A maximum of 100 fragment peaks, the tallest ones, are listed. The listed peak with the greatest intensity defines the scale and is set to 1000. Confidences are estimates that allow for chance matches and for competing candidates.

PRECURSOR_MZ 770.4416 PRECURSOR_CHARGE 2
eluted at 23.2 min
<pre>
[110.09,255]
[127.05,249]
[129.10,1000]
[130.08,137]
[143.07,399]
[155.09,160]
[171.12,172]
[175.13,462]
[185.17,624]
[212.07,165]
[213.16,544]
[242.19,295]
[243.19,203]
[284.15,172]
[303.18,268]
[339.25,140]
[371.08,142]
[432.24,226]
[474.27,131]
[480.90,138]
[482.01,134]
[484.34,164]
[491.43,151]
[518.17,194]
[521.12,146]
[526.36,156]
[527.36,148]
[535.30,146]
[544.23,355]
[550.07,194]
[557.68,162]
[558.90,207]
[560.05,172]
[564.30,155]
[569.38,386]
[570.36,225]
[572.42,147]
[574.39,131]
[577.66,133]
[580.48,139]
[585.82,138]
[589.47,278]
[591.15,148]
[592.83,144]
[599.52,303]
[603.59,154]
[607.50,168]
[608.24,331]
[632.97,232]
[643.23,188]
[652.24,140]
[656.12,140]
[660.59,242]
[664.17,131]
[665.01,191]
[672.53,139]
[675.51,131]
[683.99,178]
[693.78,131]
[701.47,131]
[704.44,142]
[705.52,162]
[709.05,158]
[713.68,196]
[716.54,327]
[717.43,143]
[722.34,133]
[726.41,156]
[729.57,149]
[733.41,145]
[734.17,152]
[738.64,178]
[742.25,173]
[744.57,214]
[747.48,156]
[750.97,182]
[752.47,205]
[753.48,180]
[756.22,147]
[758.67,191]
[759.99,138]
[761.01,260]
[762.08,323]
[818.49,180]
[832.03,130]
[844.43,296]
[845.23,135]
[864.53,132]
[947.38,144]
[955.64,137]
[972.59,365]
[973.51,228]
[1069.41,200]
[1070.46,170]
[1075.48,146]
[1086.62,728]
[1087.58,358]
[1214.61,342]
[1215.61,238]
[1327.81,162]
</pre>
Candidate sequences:
- LVIKNQQFHKER (99%)
Formula: C69H114N22O18
Share of listed intensity explained: 30%
Bonds covered: 9 of 11
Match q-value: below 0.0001
Protein match: Non-POU domain-containing octamer-binding protein (Nono, Q99K48)
Order not shown by the fragments: L1-V2, K10-E11
Peaks accounted for: y(1) 175.13 | y(3) 432.24 | y(4) 569.38 | y(5) 716.54 | y(6) 844.43 | y(7) 972.59 | y(8) 1086.62 | y(8)^2 544.23 | y(9) 1214.61 | y(9)^2 608.24 | y(10) 1327.81 | b(2) 213.16 | a(2) 185.17 | imm. H 110.09 | y(5) 13C 717.43 | y(7) 13C 973.51 | y(8) 13C 1087.58 | y(9) 13C 1215.61

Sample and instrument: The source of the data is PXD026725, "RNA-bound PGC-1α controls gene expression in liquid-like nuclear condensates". The material is from Mus musculus. Digest: trypsin. Low-resolution MS/MS; allow 0.5 m/z on fragment masses.